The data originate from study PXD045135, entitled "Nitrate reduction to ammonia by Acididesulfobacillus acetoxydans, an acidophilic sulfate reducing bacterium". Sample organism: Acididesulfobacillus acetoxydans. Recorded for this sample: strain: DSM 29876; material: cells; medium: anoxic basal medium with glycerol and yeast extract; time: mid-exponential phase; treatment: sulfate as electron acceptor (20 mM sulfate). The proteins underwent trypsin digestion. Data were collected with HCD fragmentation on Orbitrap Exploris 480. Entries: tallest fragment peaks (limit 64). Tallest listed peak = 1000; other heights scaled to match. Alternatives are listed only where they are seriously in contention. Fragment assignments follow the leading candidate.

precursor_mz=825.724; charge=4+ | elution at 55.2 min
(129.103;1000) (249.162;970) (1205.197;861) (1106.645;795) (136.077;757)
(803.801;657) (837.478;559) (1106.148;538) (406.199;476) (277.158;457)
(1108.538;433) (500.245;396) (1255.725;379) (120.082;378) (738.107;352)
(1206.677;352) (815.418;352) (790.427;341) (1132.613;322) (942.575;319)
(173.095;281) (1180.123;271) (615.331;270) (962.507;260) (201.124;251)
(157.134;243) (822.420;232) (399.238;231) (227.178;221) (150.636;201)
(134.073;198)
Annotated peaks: 129.103 y1-H2O | 136.077 imm. Y | 173.095 TA internal | 201.124 VT internal | 227.178 LI internal | 249.162 a2 | 277.158 b2 | 406.199 b3 | 790.427 b7 | 803.801 y24³⁺ | 837.478 y25³⁺ | 942.575 y9 | 1106.148 y22²⁺ | 1106.645 y22²⁺ 13C | 1205.197 y24²⁺ | 1255.725 y25²⁺
First choice: YIEVTAITPTPLGEGKTTTTLGLIEGLAVRGK, 60% or anything else, 40%
Precursor neutral mass: 3298.867 Da